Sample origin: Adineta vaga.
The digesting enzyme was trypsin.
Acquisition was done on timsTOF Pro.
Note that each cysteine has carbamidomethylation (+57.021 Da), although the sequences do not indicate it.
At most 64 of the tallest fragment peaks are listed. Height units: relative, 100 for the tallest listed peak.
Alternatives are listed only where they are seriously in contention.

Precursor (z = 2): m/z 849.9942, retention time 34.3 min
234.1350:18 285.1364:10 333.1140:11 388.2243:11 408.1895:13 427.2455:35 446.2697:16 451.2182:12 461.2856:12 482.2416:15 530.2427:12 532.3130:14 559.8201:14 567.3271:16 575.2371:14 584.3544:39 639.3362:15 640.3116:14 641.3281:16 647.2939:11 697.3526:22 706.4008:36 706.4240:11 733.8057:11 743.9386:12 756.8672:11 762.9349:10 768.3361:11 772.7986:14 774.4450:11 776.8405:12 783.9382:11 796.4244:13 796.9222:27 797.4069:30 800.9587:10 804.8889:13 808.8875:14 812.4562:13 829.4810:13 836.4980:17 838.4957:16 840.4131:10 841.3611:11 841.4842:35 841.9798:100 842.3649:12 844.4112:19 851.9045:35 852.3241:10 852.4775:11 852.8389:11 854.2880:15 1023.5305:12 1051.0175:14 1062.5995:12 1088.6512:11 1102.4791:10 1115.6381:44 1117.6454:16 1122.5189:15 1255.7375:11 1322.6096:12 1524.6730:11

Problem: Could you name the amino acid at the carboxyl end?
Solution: R (arginine).

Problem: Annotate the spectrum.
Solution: 584.3544 (y5); 812.4562 (y7); 1062.5995 (y9); 427.2455 (b4); 774.4450 (b7); 1115.6381 (b10); 706.4008 (b13++); 762.9349 (b14++); 567.3271 (y5-NH3); 1255.7375 (y11-NH3); 706.4240 (y12-NH3++); 841.4842 (parent-NH3++)

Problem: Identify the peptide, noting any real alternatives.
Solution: VNGRPLHLVEPQALR - 0.99

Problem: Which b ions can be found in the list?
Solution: b4, b7, b10, b13 and b14.

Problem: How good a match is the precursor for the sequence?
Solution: Compared with the calculated m/z (849.9917), the error amounts to +2.9 ppm.

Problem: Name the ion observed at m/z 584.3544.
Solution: Assignment for m/z 584.3544: y5, i.e. the last 5 residues (PQALR), charge 1+.

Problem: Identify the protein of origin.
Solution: Small ribosomal subunit protein uS9 (EDS130_LOCUS1098, A0A813N2K2, Adineta ricciae), residues 33 to 47; the same sequence is also encoded elsewhere (other genes: 6).